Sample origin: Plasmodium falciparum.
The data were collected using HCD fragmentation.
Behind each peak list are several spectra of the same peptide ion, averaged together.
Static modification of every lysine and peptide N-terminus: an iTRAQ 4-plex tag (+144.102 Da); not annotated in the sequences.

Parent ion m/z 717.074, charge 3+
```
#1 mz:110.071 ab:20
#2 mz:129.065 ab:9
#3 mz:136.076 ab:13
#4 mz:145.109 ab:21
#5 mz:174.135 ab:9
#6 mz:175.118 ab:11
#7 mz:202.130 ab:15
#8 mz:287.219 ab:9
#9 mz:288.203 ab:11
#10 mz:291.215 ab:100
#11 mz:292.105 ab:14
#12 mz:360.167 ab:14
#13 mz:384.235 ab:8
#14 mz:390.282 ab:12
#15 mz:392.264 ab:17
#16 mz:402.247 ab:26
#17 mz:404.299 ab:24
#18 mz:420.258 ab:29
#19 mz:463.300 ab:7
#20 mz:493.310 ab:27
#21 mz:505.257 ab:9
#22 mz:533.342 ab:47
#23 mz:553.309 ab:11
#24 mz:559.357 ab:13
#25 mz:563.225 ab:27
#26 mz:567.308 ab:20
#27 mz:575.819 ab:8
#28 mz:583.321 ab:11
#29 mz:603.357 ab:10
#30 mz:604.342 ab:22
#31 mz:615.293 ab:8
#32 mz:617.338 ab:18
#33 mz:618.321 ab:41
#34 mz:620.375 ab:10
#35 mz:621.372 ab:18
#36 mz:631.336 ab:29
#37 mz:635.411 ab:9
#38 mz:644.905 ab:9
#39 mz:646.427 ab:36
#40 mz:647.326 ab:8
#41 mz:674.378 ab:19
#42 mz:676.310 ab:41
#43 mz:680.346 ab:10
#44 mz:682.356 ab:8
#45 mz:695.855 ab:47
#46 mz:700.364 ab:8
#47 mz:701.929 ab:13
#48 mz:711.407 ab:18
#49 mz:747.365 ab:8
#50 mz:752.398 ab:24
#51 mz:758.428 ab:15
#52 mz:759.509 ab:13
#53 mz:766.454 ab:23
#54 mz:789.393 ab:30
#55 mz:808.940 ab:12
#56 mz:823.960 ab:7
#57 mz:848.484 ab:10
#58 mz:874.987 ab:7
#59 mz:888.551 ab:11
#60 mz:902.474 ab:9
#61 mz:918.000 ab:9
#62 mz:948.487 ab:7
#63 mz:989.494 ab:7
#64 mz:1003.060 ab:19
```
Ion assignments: 291.215 = y1 | 420.258 = y2 | 533.342 = y3 | 646.427 = y4 | 759.509 = y5 | 888.551 = y6 | 644.905 = y8++ | 701.929 = y9++ | 766.454 = y10++ | 823.960 = y11++ | 583.321 = y12+++ | 918.000 = y13++ | 202.130 = b1 | 402.247 = b3 | 618.321 = b5 | 747.365 = b6 | 567.308 = b8++ | 631.336 = b9++ | 695.855 = b10++ | 752.398 = b11++ | 808.940 = b12++ | 384.235 = b3-H2O | 174.135 = a1 | 287.219 = a2 | 145.109 = tag ion
Peptide matches:
1. GISTDENKQEIILEK 0.99
Modified residues: only the fixed ones
Molecular formula: C85[13C]9H161N22[15N]3O31
Share of listed intensity explained: 51%
Bond coverage: 14 of 14